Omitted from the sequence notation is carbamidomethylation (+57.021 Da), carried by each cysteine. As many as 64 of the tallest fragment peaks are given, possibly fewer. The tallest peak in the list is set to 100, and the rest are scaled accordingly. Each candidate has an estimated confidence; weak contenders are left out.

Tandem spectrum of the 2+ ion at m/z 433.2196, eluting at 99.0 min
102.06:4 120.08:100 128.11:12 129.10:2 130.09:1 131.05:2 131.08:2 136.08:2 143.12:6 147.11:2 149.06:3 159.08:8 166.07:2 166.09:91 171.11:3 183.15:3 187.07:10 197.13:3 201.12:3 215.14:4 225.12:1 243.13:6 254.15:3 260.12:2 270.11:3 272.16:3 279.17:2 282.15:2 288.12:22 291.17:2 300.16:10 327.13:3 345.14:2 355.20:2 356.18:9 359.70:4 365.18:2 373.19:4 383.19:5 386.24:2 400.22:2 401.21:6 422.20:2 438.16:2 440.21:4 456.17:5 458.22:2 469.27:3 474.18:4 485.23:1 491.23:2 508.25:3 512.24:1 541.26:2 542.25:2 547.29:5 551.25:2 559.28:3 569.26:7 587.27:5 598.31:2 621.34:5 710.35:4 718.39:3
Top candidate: TGEIEGLF - very strong
Chemical formula: C39H60N8O14; Theoretical neutral mass: 864.4229 Da; Share of listed intensity explained: 71%; Cleavages seen: 5 of 7; Precursor neutral mass: 864.425 Da; Stretches of unproven order: T1-G2, E5-G6
Assigned peaks:
Imm-E	102.06
Imm-F	120.08
a2+	131.08
internal GL-CO	143.12
b2+	159.08
y1+	166.09
internal GL	171.11
internal GE	187.07
internal EI-CO	215.14
internal EI-H2O	225.12
internal EI	243.13
a3+	260.12
b3-H2O+	270.11
y2+	279.17
internal GEI-H2O	282.15
b3+	288.12
internal GEI	300.16
b4-H2O+	383.19
b4+	401.21
b5-H2O+	512.24
a6+	559.28
b6-H2O+	569.26
b6+	587.27

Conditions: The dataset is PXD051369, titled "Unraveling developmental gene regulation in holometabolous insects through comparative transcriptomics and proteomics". Source species: Bombyx mori. Protease used: trypsin. Peptides were fragmented with HCD and the spectra were recorded on Orbitrap Exploris 480.